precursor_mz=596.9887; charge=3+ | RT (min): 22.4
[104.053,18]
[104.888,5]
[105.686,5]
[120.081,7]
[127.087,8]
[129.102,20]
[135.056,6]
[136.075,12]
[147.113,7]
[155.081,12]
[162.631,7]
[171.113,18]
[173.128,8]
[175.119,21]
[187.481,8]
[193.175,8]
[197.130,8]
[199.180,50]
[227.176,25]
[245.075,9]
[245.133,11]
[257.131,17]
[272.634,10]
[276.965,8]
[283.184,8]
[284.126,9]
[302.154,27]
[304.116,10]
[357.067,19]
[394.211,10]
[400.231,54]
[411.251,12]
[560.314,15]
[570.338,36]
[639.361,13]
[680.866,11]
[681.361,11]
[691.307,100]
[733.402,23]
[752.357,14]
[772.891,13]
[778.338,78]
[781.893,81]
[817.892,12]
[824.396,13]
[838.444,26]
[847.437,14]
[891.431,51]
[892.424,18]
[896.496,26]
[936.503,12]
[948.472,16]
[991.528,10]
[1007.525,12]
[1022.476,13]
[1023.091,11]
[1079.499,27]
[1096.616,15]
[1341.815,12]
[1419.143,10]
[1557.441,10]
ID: ILSDTYTVEKVEVHR
Confidence: secure
Next best: none found
Molecular formula: C79H129N21O26 | Monoisotopic mass: 1787.9418 Da | Intensity explained: 27% | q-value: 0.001 | Measured neutral mass: 1787.944 Da
Identified fragments: 136.08 -> immonium Y; 175.12 -> y1; 199.18 -> a2; 227.18 -> b2; 304.12 -> internal-SDT; 411.25 -> y3; 639.36 -> y5; 680.87 -> y11++; 772.89 -> y13-H2O++; 781.89 -> y13++; 838.44 -> y14++; 896.50 -> y7; 1096.62 -> y9

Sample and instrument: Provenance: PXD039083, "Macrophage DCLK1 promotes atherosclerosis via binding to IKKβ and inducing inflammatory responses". Species of origin: Homo sapiens. Experimental condition: strain: HEK293T; material: cell lysate immunoprecipitate; genotype: Flag-DCLK1 overexpression; extract: co-immunoprecipitation. The proteins underwent trypsin digestion. How were the spectra acquired? On Q Exactive Plus, using HCD.